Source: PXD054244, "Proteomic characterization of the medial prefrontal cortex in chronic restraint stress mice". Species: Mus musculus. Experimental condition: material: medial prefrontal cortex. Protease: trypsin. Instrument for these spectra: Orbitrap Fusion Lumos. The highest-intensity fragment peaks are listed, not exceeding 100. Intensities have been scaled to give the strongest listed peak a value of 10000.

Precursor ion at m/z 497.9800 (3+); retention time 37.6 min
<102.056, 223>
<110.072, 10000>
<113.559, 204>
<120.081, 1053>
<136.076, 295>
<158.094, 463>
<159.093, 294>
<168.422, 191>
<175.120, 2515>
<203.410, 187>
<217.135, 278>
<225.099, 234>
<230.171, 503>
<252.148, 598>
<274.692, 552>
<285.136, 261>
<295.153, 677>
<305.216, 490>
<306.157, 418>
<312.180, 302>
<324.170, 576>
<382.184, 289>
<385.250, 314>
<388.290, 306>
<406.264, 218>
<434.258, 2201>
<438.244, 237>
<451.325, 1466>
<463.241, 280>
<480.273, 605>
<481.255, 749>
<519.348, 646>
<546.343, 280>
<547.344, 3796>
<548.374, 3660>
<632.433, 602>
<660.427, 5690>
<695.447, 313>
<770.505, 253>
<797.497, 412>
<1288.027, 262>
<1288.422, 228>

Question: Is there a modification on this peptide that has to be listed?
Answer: Yes - a TMTpro tag on the N-terminus and a TMTpro tag on K7.

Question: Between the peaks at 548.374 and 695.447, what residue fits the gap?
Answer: The residue mass of phenylalanine (F) is 147.068, which matches the gap of 147.073.

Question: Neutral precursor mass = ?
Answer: 1490.918 Da; that is (m/z − 1.00728) times 3.

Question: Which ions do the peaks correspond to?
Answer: imm. E = 102.06, imm. H = 110.07, imm. F = 120.08, y2++ = 274.69, HF internal = 285.14, intact tag = 305.22, a1 = 406.26, b1 = 434.26, y1 = 451.33, a2 = 519.35, b2 = 547.34, y2 = 548.37, a3 = 632.43, b3 = 660.43, y3 = 695.45, b4 = 797.50

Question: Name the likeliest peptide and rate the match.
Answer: (tmtpro)-EILHFPK(tmtpro) (99%)

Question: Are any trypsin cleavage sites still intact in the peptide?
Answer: No missed cleavages.